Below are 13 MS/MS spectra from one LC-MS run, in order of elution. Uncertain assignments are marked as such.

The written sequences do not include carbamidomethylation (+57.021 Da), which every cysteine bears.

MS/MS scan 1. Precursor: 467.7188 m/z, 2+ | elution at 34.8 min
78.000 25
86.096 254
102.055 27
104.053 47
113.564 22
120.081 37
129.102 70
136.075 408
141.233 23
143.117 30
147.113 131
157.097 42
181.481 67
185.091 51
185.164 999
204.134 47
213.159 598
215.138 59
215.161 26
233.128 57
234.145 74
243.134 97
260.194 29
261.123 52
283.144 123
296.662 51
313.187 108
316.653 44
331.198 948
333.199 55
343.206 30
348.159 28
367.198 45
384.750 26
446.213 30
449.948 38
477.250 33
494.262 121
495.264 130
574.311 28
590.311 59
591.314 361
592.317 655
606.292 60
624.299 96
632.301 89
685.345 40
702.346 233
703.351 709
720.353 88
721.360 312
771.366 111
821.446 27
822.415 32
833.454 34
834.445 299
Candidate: YFEQYGK (0.90)
Cleavage: one end was not made by the enzyme
Marked peaks:
y1	147.11
y2	204.13
y3	367.20
y5	624.30
y6	771.37
y1-H2O	129.10
y5-H2O	606.29
a2	283.14
immonium E	102.06
immonium F	120.08
immonium Y	136.08

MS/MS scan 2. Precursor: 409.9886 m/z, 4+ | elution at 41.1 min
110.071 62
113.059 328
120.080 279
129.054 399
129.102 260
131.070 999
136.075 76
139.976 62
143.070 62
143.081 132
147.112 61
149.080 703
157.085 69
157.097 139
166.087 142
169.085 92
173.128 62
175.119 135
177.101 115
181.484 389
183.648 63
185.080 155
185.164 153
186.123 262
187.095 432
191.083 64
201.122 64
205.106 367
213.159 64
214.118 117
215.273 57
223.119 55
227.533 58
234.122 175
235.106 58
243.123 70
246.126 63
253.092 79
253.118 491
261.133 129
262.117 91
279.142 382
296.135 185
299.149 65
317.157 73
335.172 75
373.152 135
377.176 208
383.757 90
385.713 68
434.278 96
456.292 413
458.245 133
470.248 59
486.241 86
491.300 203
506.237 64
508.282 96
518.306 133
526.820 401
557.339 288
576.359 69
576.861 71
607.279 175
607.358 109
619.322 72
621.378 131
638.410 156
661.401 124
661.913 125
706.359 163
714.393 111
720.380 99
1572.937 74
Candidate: PSMGLVANTKPIRPR (0.99)
Source protein: Monocarboxylate transporter 1 (SLC16A1, P53985); Protein's organism: Homo sapiens
Marked peaks:
y1	175.12
y5	638.41
y6 2+	383.76
y7 2+	434.28
y8 2+	491.30
y9 2+	526.82
y10 2+	576.36
y12 2+	661.40
b4	373.15
b5	486.24
y5-NH3	621.38
y9-NH3 2+	518.31
a2	157.10
a5	458.25
y10 2+ isotope	576.86

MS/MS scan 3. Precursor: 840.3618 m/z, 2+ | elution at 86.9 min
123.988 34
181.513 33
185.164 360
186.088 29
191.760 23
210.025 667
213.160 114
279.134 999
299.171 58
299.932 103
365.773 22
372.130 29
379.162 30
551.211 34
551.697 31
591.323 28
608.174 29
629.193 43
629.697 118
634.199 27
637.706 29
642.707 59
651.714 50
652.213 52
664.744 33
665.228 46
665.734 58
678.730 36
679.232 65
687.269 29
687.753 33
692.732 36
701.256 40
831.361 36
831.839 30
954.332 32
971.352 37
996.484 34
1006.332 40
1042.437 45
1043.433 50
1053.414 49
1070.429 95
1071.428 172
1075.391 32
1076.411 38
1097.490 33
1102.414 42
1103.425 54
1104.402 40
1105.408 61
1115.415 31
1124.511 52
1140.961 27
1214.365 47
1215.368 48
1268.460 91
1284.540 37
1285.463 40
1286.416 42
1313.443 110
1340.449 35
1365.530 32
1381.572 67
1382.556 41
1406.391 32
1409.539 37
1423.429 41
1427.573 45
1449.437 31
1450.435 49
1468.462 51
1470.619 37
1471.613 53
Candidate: unidentified

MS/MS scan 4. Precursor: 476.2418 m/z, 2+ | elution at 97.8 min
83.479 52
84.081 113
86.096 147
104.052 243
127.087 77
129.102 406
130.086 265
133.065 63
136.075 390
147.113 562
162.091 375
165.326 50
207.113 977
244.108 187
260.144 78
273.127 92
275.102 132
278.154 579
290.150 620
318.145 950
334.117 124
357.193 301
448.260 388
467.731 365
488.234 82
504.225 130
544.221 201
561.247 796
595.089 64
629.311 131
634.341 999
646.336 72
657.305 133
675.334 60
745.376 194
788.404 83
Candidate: [Delta:H(2)C(2)]-YQWGIMK (0.90)
Source protein: Leucine--tRNA ligase, cytoplasmic (LARS1, Q9P2J5); Protein's organism: Homo sapiens
Marked peaks:
y1	147.11
y2	278.15
y4	448.26
y5	634.34
b2	318.15
b3	504.23
b4	561.25
y1-H2O	129.10
y1-NH3	130.09
y2-H2O	260.14
y6-NH3	745.38
b4-NH3	544.22
b5-NH3	657.31
a1	162.09
a2	290.15
precursor-NH3 2+	467.73
WG internal	244.11
WGI internal	357.19
WGIM internal	488.23
immonium K-NH3	84.08
immonium L/I	86.10
immonium M	104.05
immonium Y	136.08

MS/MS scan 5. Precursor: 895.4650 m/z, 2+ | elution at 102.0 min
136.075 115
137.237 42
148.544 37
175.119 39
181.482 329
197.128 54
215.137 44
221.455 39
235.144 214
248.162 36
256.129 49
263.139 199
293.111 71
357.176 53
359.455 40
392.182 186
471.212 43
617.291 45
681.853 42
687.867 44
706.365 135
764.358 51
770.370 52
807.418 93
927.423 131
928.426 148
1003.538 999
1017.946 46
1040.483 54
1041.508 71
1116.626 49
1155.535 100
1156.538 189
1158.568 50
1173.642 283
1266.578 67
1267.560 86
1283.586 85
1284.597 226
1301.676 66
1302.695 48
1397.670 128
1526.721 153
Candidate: SSVTNQGLPVTPTFWR (0.90)
Source protein: Myb-binding protein 1A (MYBBP1A, Q9BQG0); Protein's organism: Homo sapiens; Cleavage: one end was not made by the enzyme
Marked peaks:
y1	175.12
y5	706.37
y6	807.42
y8	1003.54
y9	1116.63
y10	1173.64
y11	1301.68
b6	617.29
b3-H2O	256.13
b4-H2O	357.18
b5-H2O	471.21
b8-NH3	770.37

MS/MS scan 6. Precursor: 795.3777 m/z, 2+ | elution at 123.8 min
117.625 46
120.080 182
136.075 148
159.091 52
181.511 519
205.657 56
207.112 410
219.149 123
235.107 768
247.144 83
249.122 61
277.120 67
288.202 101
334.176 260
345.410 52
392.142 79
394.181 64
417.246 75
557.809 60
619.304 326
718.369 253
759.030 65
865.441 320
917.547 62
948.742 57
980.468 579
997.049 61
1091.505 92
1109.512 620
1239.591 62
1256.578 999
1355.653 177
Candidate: SFVFEDFVSDELR (0.99)
Source protein: Inactive C-alpha-formylglycine-generating enzyme 2 (SUMF2, Q8NBJ7); Protein's organism: Homo sapiens; Cleavage: one end was not made by the enzyme
Marked peaks:
y2	288.20
y3	417.25
y5	619.30
y6	718.37
y7	865.44
y8	980.47
y9	1109.51
y10	1256.58
y11	1355.65
b2	235.11
b3	334.18
y9-H2O	1091.51
a2	207.11
FV-CO internal	219.15
FV internal	247.14
FE-CO internal	249.12
FE internal	277.12
FED internal	392.14
immonium F	120.08

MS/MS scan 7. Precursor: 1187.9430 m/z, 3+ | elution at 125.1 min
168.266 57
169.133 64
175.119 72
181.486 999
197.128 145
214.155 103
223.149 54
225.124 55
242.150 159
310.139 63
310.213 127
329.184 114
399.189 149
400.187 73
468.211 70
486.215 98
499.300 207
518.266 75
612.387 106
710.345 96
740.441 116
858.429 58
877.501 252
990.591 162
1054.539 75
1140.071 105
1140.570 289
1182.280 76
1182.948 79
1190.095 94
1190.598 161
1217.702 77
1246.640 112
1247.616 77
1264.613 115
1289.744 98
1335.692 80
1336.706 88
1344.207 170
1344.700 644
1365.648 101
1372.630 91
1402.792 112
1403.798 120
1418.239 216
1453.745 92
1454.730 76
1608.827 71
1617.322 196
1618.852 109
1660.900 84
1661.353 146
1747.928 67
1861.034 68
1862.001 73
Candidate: QLSPTEAFPVLVGDMDNSGSLNAQ[Deamidated]VIHQLGPGLR (0.40); alternatively QLSPTEAFPVLVGDMDNSGSLN[Deamidated]AQVIHQLGPGLR (0.35); alternatively QLSPTEAFPVLVGDMDN[Deamidated]SGSLNAQVIHQLGPGLR (0.15)
Source protein: Mitochondrial import receptor subunit TOM40 homolog (TOMM40, O96008); Protein's organism: Homo sapiens
Marked peaks under the best match:
y1	175.12
y5	499.30
y6	612.39
y7	740.44
y8	877.50
y9	990.59
y12	1289.74
y13	1403.80
y16	1660.90
y17	1747.93
y18	1862.00
y20 2+	1054.54
y22 2+	1140.57
y23 2+	1190.10
y24 2+	1246.64
y26 2+	1344.70
y27 2+	1418.24
y28 2+	1453.75
y31 2+	1617.32
b2	242.15
b3	329.18
y26-H2O 2+	1335.69
y31-NH3 2+	1608.83
b2-NH3	225.12
b7-NH3	710.35
a2	214.16
precursor-NH3 3+	1182.28
PV-CO internal	169.13
PV internal	197.13
PVL internal	310.21
PTEA internal	399.19
y23 2+ isotope	1190.60

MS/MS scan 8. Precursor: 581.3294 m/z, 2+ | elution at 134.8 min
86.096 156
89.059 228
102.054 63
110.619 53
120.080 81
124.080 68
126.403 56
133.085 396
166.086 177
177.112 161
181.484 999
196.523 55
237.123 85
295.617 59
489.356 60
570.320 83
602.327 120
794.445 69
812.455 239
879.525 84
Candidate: QLASGLLELAF (0.90)
Source protein: DNA-dependent protein kinase catalytic subunit (PRKDC, P78527); Protein's organism: Homo sapiens; Cleavage: one end was not made by the enzyme
Marked peaks:
y1	166.09
y2	237.12
b6	570.32
b8	812.46
b8-H2O	794.45
immonium L/I	86.10
immonium E	102.05
immonium F	120.08

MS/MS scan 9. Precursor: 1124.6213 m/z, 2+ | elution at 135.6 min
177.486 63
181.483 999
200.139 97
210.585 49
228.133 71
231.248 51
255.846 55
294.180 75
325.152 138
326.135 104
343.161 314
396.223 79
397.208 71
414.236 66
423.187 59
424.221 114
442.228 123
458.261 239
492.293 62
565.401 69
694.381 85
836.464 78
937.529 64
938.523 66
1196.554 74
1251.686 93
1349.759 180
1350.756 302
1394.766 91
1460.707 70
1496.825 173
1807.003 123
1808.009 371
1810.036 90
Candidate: QVDVPTLTGAFGILAAHVPTLQ (0.90)
Source protein: ATP synthase F(1) complex subunit delta, mitochondrial (ATP5F1D, P30049); Protein's organism: Homo sapiens; Cleavage: one end was not made by the enzyme
Marked peaks:
y4	458.26
y6	694.38
y8	836.46
y14	1394.77
y18	1807.00
b2	228.13
b3	343.16
b4	442.23
b3-H2O	325.15
b3-NH3	326.14
b4-H2O	424.22
a2	200.14
a4	414.24

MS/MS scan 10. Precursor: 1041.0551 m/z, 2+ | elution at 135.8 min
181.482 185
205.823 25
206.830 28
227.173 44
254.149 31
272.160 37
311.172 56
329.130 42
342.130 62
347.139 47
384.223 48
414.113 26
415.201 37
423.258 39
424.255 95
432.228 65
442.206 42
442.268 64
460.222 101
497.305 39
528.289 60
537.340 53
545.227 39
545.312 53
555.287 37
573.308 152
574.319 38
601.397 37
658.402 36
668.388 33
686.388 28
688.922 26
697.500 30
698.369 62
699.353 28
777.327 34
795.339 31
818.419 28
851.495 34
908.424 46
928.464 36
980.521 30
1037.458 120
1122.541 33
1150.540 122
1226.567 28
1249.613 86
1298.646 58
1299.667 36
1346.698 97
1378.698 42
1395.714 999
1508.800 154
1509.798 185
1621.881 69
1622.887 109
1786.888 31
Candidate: GMSALLLPGNFESYLELVK (0.90)
Source protein: Succinate dehydrogenase cytochrome b560 subunit, mitochondrial (SDHC, Q99643); Protein's organism: Homo sapiens; Cleavage: one end was not made by the enzyme
Marked peaks:
y5	601.40
y7	851.50
y8	980.52
y11	1298.65
y12	1395.71
y12 2+	698.37
y13	1508.80
y14	1621.88
b4	347.14
b5	460.22
b6	573.31
b7	686.39
y12-NH3	1378.70
b4-H2O	329.13
b5-H2O	442.21
b6-H2O	555.29
b7-H2O	668.39
a5	432.23
a6	545.31
LL internal	227.17
SAL-H2O internal	254.15
SAL internal	272.16
y13 isotope	1509.80
y14 isotope	1622.89

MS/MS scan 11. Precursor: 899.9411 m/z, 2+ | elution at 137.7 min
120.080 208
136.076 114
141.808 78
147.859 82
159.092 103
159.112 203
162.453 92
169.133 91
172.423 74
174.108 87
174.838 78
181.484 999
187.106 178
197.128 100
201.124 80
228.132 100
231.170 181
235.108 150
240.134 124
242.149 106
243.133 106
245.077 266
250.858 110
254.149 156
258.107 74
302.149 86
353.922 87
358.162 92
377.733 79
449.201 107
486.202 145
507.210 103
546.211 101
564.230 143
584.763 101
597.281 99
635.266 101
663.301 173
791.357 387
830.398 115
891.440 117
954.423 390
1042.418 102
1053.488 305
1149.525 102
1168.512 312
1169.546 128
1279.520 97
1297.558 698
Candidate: YAVDDVQYVDEIASVL (0.99)
Source protein: Xaa-Pro dipeptidase (PEPD, P12955); Protein's organism: Homo sapiens; Cleavage: one end was not made by the enzyme
Marked peaks:
y2	231.17
b2	235.11
b4	449.20
b5	564.23
b6	663.30
b7	791.36
b8	954.42
b9	1053.49
b10	1168.51
b11	1297.56
DEI internal	358.16
YVDE internal	507.21
immonium Y	136.08

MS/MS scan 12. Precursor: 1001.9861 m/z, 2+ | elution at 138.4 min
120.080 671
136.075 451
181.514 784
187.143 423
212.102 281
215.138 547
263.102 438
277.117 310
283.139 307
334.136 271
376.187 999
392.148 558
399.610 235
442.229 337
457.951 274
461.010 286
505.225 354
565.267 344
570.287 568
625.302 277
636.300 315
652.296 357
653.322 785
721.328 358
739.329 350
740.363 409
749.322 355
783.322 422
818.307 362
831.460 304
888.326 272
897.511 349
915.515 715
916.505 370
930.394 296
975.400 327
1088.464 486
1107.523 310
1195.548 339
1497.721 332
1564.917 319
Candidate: FDIFEDYASPTTAAQTLL (0.90)
Source protein: Importin-8 (IPO8, O15397); Protein's organism: Homo sapiens; Cleavage: one end was not made by the enzyme
Marked peaks:
y9	915.52
b2	263.10
b3	376.19
b5	652.30
b7	930.39
b9	1088.46
y9-H2O	897.51
b6-H2O	749.32
FED internal	392.15
PTTAA internal	442.23
PTTAAQ internal	570.29
immonium F	120.08
immonium Y	136.08

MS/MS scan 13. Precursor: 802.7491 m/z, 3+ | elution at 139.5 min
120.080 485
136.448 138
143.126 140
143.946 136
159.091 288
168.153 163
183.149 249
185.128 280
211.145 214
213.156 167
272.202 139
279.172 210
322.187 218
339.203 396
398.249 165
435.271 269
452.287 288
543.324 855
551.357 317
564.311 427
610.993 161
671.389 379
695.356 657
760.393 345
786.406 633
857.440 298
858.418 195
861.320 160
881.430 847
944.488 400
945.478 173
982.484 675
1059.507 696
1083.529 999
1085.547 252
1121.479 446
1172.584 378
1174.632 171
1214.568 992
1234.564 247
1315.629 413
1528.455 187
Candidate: ALPLQLVNNQTMTTWMEIFR (0.99)
Source protein: Importin-8 (IPO8, O15397); Protein's organism: Homo sapiens; Cleavage: one end was not made by the enzyme
Marked peaks:
y2	322.19
y3	435.27
y4	564.31
y5	695.36
y6	881.43
y7	982.48
y8	1083.53
y9	1214.57
y10	1315.63
b2	185.13
LP-CO internal	183.15
LP internal	211.15
PLQ internal	339.20
LPLQ internal	452.29
PLQLV internal	551.36
immonium F	120.08
immonium W	159.09

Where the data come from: The sample originates from Homo sapiens. Proteolysis was carried out with trypsin. Acquired on Orbitrap Eclipse.